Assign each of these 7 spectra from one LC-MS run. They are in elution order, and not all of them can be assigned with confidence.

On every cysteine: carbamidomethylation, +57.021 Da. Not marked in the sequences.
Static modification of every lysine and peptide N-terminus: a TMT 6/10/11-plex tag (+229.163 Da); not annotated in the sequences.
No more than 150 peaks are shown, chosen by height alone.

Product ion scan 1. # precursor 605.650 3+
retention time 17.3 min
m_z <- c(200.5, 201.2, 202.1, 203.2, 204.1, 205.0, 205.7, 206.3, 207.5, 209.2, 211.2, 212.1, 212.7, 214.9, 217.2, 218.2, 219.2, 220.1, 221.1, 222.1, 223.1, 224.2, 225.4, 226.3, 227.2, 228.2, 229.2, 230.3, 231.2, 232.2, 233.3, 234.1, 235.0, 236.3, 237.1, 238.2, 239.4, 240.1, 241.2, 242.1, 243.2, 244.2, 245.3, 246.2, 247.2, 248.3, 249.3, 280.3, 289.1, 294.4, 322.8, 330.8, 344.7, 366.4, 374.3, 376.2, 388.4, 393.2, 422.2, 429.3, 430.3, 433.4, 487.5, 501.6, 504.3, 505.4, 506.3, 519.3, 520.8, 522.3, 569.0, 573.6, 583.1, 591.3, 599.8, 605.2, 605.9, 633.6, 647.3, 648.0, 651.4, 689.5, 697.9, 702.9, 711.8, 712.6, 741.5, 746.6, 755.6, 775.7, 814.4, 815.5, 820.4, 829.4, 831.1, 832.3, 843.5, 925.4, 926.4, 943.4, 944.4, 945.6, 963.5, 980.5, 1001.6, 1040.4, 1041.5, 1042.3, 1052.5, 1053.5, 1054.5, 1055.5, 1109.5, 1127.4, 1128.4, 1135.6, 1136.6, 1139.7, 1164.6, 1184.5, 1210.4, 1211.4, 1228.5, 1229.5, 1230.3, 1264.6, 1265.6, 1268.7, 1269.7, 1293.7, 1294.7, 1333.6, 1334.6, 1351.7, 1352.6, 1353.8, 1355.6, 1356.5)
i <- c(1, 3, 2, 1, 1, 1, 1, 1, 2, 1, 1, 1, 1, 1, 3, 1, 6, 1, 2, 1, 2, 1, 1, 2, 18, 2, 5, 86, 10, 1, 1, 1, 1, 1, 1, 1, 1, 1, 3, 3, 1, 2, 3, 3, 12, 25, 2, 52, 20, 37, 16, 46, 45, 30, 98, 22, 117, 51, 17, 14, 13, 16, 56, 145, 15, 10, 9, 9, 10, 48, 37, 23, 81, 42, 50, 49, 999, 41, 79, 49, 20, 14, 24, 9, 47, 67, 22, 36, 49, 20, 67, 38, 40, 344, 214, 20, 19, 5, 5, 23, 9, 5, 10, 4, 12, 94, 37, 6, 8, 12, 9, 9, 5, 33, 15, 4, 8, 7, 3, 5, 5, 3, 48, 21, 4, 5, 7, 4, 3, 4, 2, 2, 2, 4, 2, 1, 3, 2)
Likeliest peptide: KTSPEYEESMR - 99%
Chemical formula: C72[13C]8H129N17[15N]2O26S
Protein's organism: Mus musculus
Measured neutral mass: 1813.928 Da
Order taken from the database: M10-R11
Fragment matches: 393.2 -> y3+ +SMR, 522.3 -> y4+ +E, 651.4 -> y5+ +E, 814.4 -> y6+ +Y, 943.4 -> y7+ +E, 1040.4 -> y8+ +P, 520.8 -> y8++, 1127.4 -> y9+ +S, 1228.5 -> y10+ +T, 294.4 -> b1++ +K, 344.7 -> b2++ +T, 388.4 -> b3++ +S, 1001.6 -> b5+ +PE, 501.6 -> b5++, 583.1 -> b6++ +Y, 647.3 -> b7++ +E, 711.8 -> b8++ +E, 755.6 -> b9++ +S, 289.1 -> y2-NH3+, 376.2 -> y3-NH3+, 504.3 -> y4-H2O+, 702.9 -> b8-H2O++, 746.6 -> b9-H2O++, 599.8 -> p-H2O+++, 815.5 -> y6+ 13C, 944.4 -> y7+ 13C, 1041.5 -> y8+ 13C, 1128.4 -> y9+ 13C, 1229.5 -> y10+ 13C

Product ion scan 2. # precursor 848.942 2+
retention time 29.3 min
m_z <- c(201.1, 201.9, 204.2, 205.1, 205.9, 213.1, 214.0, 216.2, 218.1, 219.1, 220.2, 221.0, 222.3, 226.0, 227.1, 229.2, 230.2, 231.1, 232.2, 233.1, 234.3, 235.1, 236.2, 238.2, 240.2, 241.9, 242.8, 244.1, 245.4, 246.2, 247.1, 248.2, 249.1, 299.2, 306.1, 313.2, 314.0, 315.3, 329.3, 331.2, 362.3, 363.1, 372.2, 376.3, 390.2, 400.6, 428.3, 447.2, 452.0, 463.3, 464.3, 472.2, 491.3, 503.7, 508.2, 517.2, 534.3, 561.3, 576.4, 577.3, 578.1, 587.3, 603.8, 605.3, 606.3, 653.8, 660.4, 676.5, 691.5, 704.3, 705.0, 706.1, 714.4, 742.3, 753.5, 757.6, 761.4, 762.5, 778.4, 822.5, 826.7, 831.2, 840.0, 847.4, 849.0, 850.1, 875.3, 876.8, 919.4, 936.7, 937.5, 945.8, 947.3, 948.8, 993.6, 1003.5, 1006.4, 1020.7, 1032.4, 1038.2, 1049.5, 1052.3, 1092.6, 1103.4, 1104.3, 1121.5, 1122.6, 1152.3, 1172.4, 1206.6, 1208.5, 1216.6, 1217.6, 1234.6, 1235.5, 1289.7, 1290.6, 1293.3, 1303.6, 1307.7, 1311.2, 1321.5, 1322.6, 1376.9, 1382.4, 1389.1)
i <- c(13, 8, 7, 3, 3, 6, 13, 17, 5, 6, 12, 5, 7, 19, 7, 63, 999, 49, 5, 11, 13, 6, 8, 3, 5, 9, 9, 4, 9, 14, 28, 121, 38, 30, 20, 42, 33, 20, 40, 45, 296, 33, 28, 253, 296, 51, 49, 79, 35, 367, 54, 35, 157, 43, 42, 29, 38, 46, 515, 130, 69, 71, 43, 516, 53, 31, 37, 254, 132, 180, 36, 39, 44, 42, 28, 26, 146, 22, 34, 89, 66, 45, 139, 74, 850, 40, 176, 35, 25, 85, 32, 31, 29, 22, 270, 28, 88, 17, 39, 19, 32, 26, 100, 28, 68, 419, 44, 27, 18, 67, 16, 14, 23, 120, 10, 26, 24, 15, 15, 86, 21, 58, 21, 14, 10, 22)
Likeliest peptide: CTNVGNMDLSK - 99%
Chemical formula: C64[13C]8H123N17[15N]2O23S2
Protein's organism: Mus musculus
Measured neutral mass: 1695.869 Da
Order taken from the database: none
Fragment matches: 376.3 -> y1+ +K, 463.3 -> y2+ +S, 576.4 -> y3+ +L, 691.5 -> y4+ +D, 822.5 -> y5+ +M, 936.7 -> y6+ +N, 993.6 -> y7+ +G, 1092.6 -> y8+ +V, 1307.7 -> y10+ +TN, 390.2 -> b1+ +C, 491.3 -> b2+ +T, 605.3 -> b3+ +N, 704.3 -> b4+ +V, 761.4 -> b5+ +G, 875.3 -> b6+ +N, 1006.4 -> b7+ +M, 1121.5 -> b8+ +D, 1234.6 -> b9+ +L, 1321.5 -> b10+ +S, 919.4 -> y6-NH3+, 1289.7 -> y10-H2O+, 587.3 -> b3-H2O+, 1103.4 -> b8-H2O+, 1217.6 -> b9-NH3+, 362.3 -> a1+, 676.5 -> a4+, 840.0 -> p-H2O++, 464.3 -> y2+ 13C, 606.3 -> b3+ 13C, 762.5 -> b5+ 13C, 937.5 -> y6+ 13C, 1122.6 -> b8+ 13C, 1235.5 -> b9+ 13C, 1322.6 -> b10+ 13C

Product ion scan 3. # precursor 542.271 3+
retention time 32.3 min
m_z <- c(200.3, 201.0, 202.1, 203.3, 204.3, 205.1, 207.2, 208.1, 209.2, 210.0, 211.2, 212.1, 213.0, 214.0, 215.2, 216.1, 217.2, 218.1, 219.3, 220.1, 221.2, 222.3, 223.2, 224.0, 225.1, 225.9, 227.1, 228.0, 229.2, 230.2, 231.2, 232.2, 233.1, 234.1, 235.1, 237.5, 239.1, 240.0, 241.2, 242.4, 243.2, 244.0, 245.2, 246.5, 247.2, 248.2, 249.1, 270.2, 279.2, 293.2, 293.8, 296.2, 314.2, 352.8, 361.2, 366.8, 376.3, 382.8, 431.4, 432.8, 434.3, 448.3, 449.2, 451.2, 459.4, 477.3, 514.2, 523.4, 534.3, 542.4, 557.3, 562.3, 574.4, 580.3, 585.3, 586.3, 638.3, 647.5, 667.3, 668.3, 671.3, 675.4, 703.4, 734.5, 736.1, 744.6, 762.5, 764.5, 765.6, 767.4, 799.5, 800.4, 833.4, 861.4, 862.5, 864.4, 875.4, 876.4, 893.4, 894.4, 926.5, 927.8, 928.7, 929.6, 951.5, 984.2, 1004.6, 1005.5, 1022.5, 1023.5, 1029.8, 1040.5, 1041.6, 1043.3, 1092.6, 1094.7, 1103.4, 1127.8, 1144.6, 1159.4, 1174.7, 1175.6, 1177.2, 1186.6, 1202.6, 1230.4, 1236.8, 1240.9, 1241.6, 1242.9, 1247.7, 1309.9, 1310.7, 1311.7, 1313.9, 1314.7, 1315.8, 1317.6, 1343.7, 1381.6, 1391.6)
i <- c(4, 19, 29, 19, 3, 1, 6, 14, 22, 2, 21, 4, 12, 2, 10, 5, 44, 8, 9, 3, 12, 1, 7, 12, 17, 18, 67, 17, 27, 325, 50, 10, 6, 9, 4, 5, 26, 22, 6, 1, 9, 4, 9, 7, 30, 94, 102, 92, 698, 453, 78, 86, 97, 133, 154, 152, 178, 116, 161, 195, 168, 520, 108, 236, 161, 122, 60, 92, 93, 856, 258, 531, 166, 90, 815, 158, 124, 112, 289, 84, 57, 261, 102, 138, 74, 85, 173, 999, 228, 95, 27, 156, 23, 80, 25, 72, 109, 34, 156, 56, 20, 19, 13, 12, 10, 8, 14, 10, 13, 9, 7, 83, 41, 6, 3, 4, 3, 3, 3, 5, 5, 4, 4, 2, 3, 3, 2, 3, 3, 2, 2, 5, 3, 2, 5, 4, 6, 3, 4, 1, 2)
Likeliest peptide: GPM[Oxidation]GSEGIQGHPGR - 25%
Measured neutral mass: 1623.791 Da
Fragment matches: 523.4 -> y5+, 764.5 -> y7+ +IQ, 382.8 -> y7++, 675.4 -> b5+, 861.4 -> b7+ +EG, 431.4 -> b7++, 580.3 -> b10++ +IQG, 448.3 -> y4-H2O+, 449.2 -> y4-H2O+ 13C, 765.6 -> y7+ 13C, 862.5 -> b7+ 13C

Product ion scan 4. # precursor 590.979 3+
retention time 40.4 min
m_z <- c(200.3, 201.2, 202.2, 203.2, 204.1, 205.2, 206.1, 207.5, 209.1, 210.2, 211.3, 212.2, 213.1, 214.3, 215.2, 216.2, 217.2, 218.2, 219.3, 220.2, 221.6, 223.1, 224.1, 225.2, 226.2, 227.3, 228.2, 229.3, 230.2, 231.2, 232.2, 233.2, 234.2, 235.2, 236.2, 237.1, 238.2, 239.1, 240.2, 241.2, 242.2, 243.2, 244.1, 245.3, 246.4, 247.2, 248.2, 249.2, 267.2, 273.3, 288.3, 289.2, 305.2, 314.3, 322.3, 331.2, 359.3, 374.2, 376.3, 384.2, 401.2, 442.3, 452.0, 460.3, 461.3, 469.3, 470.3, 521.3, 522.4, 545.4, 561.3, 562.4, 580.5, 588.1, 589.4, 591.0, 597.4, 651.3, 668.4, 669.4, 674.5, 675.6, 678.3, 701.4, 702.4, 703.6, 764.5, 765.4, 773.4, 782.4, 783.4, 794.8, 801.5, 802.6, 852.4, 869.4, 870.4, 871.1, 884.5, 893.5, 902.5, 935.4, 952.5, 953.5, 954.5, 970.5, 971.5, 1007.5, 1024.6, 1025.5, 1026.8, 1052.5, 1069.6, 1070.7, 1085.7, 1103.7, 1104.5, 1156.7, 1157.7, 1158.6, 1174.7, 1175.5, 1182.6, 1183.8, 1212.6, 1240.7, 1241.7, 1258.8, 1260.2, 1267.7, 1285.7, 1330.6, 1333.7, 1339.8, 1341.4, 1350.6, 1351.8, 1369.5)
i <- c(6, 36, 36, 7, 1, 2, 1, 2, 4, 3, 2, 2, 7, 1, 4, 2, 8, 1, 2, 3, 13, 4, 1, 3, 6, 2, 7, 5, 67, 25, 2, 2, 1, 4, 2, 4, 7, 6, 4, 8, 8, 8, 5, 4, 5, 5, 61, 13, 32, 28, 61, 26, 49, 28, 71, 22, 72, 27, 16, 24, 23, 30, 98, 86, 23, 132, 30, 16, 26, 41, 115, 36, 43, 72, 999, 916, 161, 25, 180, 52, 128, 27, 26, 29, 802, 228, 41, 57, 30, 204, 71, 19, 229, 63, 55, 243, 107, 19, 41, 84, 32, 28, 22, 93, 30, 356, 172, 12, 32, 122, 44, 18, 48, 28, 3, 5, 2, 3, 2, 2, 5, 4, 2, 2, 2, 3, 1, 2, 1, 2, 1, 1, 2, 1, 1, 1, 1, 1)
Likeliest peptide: ETEIVTSNAQFFR - 99%
Chemical formula: C76[13C]4H124N19[15N]O25
Measured neutral mass: 1769.915 Da
Order taken from the database: E3-I4, F12-R13
Fragment matches: 322.3 -> y2+ +FR, 469.3 -> y3+ +F, 597.4 -> y4+ +Q, 668.4 -> y5+ +A, 782.4 -> y6+ +N, 869.4 -> y7+ +S, 970.5 -> y8+ +T, 1069.6 -> y9+ +V, 359.3 -> b1+ +E, 460.3 -> b2+ +T, 702.4 -> b4+ +EI, 801.5 -> b5+ +V, 902.5 -> b6+ +T, 452.0 -> b6++, 588.1 -> b9++ +SNA, 305.2 -> y2-NH3+, 651.3 -> y5-NH3+, 765.4 -> y6-NH3+, 852.4 -> y7-NH3+, 952.5 -> y8-H2O+, 953.5 -> y8-NH3+, 1052.5 -> y9-NH3+, 442.3 -> b2-H2O+, 884.5 -> b6-H2O+, 331.2 -> a1+, 561.3 -> a3+, 674.5 -> a4+, 461.3 -> b2+ 13C, 470.3 -> y3+ 13C, 669.4 -> y5+ 13C, 802.6 -> b5+ 13C, 870.4 -> y7+ 13C, 954.5 -> y8-NH3+ 13C, 971.5 -> y8+ 13C, 1070.7 -> y9+ 13C

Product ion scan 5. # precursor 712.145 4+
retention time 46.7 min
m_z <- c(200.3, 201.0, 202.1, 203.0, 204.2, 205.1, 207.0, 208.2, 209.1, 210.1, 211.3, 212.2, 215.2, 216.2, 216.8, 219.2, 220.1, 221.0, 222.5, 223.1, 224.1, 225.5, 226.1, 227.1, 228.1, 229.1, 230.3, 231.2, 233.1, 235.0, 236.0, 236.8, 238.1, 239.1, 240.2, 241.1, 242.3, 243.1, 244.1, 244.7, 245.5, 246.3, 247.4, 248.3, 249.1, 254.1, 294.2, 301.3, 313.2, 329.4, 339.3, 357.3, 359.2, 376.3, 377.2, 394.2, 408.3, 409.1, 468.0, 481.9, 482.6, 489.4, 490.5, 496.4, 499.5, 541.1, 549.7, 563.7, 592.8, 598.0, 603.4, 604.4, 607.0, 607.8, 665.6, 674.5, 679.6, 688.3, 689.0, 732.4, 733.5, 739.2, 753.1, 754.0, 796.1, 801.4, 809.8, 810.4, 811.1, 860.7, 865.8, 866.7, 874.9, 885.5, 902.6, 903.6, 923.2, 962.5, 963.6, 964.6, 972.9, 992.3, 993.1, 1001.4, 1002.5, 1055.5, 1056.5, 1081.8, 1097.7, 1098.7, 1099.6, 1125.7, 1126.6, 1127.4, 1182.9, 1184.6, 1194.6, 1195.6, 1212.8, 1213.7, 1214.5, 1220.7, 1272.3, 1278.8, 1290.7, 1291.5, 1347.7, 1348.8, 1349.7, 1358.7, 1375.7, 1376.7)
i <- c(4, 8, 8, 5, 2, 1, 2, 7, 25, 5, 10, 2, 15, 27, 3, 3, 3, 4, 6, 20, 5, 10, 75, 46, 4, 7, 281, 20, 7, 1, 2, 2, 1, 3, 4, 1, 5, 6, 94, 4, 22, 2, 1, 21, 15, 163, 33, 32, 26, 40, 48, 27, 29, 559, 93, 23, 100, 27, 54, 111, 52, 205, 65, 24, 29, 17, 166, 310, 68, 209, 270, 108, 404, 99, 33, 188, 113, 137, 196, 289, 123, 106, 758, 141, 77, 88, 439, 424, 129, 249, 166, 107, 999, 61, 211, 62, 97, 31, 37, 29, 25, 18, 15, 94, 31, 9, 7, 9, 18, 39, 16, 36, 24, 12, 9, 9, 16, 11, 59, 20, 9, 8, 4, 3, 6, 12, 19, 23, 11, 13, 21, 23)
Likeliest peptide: VKEFYSYENEPVGIENLK - 99%
Chemical formula: C123[13C]12H208N25[15N]3O38
Protein's organism: Mus musculus
Measured neutral mass: 2844.551 Da
Order taken from the database: K2-E3
Fragment matches: 376.3 -> y1+ +K, 489.4 -> y2+ +L, 603.4 -> y3+ +N, 732.4 -> y4+ +E, 902.6 -> y6+ +GI, 1098.7 -> y8+ +PV, 860.7 -> y13++, 329.4 -> b1+ +V, 408.3 -> b3++ +KE, 962.5 -> b4+ +F, 481.9 -> b4++, 1125.7 -> b5+ +Y, 563.7 -> b5++, 1212.8 -> b6+ +S, 607.0 -> b6++, 1375.7 -> b7+ +Y, 688.3 -> b7++, 753.1 -> b8++ +E, 809.8 -> b9++ +N, 874.9 -> b10++ +E, 923.2 -> b11++ +P, 1001.4 -> b13++ +VG, 359.2 -> y1-NH3+, 885.5 -> y6-NH3+, 963.6 -> b12-H2O++, 301.3 -> a1+, 377.2 -> y1+ 13C, 490.5 -> y2+ 13C, 604.4 -> y3+ 13C, 733.5 -> y4+ 13C, 903.6 -> y6+ 13C, 1099.6 -> y8+ 13C, 1126.6 -> b5+ 13C, 1213.7 -> b6+ 13C, 1376.7 -> b7+ 13C

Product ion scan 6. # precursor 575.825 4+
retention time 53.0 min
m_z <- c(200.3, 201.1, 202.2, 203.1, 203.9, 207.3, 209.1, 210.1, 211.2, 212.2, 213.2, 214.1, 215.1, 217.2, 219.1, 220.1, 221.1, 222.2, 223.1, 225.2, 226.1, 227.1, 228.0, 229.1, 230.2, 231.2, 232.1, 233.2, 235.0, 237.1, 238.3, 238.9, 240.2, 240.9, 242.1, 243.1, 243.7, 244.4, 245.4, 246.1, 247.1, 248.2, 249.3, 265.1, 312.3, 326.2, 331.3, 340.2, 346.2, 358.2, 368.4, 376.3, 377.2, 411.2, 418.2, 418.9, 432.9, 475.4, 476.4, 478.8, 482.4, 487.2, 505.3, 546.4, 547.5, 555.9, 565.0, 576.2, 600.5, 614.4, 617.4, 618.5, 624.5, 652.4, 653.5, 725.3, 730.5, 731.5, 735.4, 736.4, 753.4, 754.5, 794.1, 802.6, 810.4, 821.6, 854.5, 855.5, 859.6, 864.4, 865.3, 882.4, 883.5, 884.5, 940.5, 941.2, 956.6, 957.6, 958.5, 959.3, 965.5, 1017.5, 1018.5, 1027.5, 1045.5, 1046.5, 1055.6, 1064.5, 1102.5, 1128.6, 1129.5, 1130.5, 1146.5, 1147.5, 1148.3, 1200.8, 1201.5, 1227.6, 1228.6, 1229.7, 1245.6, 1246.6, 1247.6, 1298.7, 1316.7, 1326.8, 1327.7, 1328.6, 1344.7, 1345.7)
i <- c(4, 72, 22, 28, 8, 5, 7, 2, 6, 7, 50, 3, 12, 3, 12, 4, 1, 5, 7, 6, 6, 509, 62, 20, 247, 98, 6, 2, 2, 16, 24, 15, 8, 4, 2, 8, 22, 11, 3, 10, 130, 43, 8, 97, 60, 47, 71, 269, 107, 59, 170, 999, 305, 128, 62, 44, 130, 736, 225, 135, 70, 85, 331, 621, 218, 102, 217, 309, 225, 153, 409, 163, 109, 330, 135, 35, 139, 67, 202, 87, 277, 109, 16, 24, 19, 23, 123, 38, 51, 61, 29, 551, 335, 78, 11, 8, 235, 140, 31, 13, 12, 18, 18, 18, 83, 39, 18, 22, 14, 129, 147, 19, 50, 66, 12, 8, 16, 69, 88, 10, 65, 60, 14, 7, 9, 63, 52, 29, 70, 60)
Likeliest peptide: TSSFTEYTVVPEIAAVK - 99%
Chemical formula: C100[13C]8H172N20[15N]2O32
Protein's organism: Mus musculus
Measured neutral mass: 2299.271 Da
Order taken from the database: none
Fragment matches: 376.3 -> y1+ +K, 475.4 -> y2+ +V, 238.3 -> y2++, 546.4 -> y3+ +A, 617.4 -> y4+ +A, 730.5 -> y5+ +I, 859.6 -> y6+ +E, 956.6 -> y7+ +P, 478.8 -> y7++, 331.3 -> b1+ +T, 418.2 -> b2+ +S, 505.3 -> b3+ +S, 652.4 -> b4+ +F, 753.4 -> b5+ +T, 882.4 -> b6+ +E, 1045.5 -> b7+ +Y, 1146.5 -> b8+ +T, 1245.6 -> b9+ +V, 1344.7 -> b10+ +V, 358.2 -> y1-H2O+, 600.5 -> y4-NH3+, 487.2 -> b3-H2O+, 735.4 -> b5-H2O+, 864.4 -> b6-H2O+, 1128.6 -> b8-H2O+, 565.0 -> b8-H2O++, 1227.6 -> b9-H2O+, 614.4 -> b9-H2O++, 1326.8 -> b10-H2O+, 854.5 -> a6+, 377.2 -> y1+ 13C, 476.4 -> y2+ 13C, 547.5 -> y3+ 13C, 618.5 -> y4+ 13C, 653.5 -> b4+ 13C, 731.5 -> y5+ 13C, 736.4 -> b5-H2O+ 13C, 754.5 -> b5+ 13C, 865.3 -> b6-H2O+ 13C, 883.5 -> b6+ 13C, 957.6 -> y7+ 13C, 1046.5 -> b7+ 13C, 1246.6 -> b9+ 13C, 1327.7 -> b10-H2O+ 13C, 1345.7 -> b10+ 13C

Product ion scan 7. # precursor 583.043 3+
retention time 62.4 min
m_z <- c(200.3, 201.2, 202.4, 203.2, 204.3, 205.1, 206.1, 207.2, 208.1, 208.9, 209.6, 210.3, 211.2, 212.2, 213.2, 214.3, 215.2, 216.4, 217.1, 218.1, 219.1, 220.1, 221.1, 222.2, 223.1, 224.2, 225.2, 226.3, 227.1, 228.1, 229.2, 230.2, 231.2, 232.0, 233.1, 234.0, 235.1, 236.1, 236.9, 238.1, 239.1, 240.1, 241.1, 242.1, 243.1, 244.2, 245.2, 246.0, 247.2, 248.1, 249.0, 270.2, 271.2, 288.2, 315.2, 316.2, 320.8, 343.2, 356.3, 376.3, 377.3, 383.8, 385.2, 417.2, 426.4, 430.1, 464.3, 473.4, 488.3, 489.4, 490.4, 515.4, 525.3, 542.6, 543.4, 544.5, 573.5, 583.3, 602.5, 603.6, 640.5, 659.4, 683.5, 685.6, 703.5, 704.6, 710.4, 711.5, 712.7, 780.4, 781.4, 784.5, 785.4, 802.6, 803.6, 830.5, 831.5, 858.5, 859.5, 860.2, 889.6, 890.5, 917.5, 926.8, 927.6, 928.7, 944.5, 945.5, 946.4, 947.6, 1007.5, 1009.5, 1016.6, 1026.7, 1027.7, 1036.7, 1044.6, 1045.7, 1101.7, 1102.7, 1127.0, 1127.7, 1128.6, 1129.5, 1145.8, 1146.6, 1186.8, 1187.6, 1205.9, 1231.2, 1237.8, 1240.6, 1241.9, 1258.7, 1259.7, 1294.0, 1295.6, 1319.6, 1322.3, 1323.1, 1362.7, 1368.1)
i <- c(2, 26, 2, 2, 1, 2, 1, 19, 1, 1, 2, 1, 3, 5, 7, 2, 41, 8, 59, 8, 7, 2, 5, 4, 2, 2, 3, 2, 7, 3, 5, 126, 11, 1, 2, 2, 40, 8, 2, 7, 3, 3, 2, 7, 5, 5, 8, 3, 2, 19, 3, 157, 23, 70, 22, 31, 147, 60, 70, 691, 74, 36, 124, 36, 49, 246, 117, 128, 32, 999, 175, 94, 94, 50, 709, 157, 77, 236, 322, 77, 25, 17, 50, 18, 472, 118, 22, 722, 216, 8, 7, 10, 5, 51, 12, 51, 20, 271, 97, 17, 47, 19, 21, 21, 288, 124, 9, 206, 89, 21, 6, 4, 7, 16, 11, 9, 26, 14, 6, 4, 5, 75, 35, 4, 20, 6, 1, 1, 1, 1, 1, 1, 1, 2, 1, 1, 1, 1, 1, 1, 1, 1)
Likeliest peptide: ISIPAFSVTLIK - 99%
Chemical formula: C78[13C]8H145N15[15N]2O20
Protein's organism: Mus musculus
Measured neutral mass: 1746.107 Da
Order taken from the database: S2-I3
Fragment matches: 376.3 -> y1+ +K, 489.4 -> y2+ +I, 602.5 -> y3+ +L, 703.5 -> y4+ +T, 802.6 -> y5+ +V, 889.6 -> y6+ +S, 343.2 -> b1+ +I, 543.4 -> b3+ +SI, 640.5 -> b4+ +P, 320.8 -> b4++, 711.5 -> b5+ +A, 858.5 -> b6+ +F, 430.1 -> b6++, 945.5 -> b7+ +S, 473.4 -> b7++, 1044.6 -> b8+ +V, 1145.8 -> b9+ +T, 573.5 -> b9++, 525.3 -> b3-H2O+, 927.6 -> b7-H2O+, 464.3 -> b7-H2O++, 1127.7 -> b9-H2O+, 315.2 -> a1+, 515.4 -> a3+, 683.5 -> a5+, 377.3 -> y1+ 13C, 490.4 -> y2+ 13C, 544.5 -> b3+ 13C, 603.6 -> y3+ 13C, 704.6 -> y4+ 13C, 712.7 -> b5+ 13C, 803.6 -> y5+ 13C, 859.5 -> b6+ 13C, 890.5 -> y6+ 13C, 928.7 -> b7-H2O+ 13C, 946.4 -> b7+ 13C, 1045.7 -> b8+ 13C, 1128.6 -> b9-H2O+ 13C, 1146.6 -> b9+ 13C

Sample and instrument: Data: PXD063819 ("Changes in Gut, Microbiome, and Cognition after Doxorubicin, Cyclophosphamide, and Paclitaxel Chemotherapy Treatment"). Organism of origin: Mus musculus. The proteins underwent trypsin digestion. Mass spectrometer used: Orbitrap Eclipse. MS2 resolution: low (0.5 m/z tolerance).